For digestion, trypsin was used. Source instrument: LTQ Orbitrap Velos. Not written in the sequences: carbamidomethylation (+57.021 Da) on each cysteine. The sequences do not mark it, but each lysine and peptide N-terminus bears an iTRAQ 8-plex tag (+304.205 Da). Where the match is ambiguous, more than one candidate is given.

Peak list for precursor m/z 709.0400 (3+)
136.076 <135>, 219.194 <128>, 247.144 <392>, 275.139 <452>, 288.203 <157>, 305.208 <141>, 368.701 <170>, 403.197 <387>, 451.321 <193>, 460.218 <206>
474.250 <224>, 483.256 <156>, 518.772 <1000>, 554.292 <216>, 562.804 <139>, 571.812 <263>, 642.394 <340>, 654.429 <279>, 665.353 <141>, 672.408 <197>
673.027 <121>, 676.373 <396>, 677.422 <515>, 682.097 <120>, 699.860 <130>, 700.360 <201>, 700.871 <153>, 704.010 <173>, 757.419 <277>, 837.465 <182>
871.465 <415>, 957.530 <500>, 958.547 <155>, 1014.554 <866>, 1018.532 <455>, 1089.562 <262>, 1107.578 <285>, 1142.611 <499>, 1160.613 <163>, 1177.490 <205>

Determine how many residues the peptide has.
A total of 17 residues.

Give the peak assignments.
y2 at 288.203, y6 at 642.394, b3 at 665.353, y7 at 757.419, y8 at 871.465, y9 at 1018.532, y10 at 1089.562, b8 at 1107.578, y11 at 1160.613

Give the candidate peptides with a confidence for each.
NM(+15.99)VATQAAFNDGPTVLR
Est. probability: 99%